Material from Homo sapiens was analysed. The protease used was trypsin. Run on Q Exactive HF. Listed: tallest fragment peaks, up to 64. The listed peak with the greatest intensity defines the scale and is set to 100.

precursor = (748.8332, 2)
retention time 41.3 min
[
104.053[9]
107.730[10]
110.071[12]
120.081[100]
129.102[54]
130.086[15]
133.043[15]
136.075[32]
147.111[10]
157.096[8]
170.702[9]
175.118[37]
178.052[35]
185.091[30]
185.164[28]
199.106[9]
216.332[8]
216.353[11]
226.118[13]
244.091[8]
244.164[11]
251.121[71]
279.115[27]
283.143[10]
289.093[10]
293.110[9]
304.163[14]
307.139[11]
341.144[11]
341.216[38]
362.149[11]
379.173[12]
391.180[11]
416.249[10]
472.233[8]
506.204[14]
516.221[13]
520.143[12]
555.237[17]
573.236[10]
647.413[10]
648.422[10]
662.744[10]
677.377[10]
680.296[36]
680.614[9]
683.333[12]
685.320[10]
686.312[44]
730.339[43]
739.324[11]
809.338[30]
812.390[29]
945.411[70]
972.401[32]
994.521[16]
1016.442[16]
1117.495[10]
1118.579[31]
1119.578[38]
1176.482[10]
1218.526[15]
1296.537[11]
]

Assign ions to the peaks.
y3 at 391.180, y4 at 506.204, y8 at 945.411, y9 at 1016.442, y10 at 1117.495, b2 at 279.115, b3-H2O at 362.149, a2 at 251.121, internal PDQ at 341.144, internal PDQVD at 555.237, internal PDQVDK at 683.333, imm(M) at 104.053, imm(F) at 120.081

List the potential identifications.
MFTTAPDQVDKED, 0.99

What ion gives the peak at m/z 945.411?
mz=945.411; ion=y8; description=the last 8 residues (PDQVDKED), charge 1+

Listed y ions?
y3, y4, y8, y9 and y10.